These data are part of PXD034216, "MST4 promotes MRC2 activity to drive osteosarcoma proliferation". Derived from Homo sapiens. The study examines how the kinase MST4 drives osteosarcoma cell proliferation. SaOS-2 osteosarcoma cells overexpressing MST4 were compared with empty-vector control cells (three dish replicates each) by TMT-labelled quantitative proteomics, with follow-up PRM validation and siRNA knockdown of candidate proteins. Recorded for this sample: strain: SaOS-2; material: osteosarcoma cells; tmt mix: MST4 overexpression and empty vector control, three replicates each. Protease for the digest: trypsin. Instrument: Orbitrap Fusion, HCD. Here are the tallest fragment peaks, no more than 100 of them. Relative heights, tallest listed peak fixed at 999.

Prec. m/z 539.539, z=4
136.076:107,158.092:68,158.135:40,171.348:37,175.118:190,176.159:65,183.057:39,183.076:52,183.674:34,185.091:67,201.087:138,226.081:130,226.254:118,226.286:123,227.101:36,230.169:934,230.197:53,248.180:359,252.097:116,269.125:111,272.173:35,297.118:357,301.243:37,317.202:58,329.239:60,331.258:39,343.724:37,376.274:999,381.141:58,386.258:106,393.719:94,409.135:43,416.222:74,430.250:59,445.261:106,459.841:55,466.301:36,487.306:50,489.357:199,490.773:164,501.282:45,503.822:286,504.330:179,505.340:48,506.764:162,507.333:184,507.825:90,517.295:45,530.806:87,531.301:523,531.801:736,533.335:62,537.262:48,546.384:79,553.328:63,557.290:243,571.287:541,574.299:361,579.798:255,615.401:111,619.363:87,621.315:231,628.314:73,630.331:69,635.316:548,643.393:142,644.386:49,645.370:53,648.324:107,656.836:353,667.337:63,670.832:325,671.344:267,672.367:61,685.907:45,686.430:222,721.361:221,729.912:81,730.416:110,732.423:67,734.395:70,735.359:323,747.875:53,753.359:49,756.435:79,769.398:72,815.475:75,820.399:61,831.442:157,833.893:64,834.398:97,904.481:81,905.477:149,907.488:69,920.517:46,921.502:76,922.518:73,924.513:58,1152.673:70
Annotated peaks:
| m/z | ion |
|---|---|
| 376.274 | y1 +K[TMT6plex] |
| 489.357 | y2 +L |
| 546.384 | y3 +G |
| 615.401 | y4 +S[Dehydrated] |
| 686.430 | y5 +A |
| 343.724 | y5^2 |
| 815.475 | y6 +E |
| 430.250 | b2 +[TMT6plex]-AE |
| 501.282 | b3 +A |
| 630.331 | b4 +E |
| 393.719 | b5^2 +R |
| 506.764 | b7^2 +PE |
| 571.287 | b8^2 +E |
| 635.316 | b9^2 +Q |
| 670.832 | b10^2 +A |
| 735.359 | b11^2 +E |
| 833.893 | b14^2 +AS[Dehydrated]G |
| 628.314 | y10-NH3^2 |
| 769.398 | b5-NH3 |
| 230.169 | intact tag |
| 834.398 | b14^2+i |
Proposed peptide: [TMT6plex]-AEAERPEEQAEAS[Dehydrated]GLK[TMT6plex] (confidence 0.90)
Elemental formula: C86[13C]8H153N23[15N]2O32
Intensity explained: 35%
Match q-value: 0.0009
Protein match: A-kinase anchor protein 12 (AKAP12, Q02952)
Residues: 1072-1087
Protein's organism: Homo sapiens
Precursor neutral mass: 2154.127 Da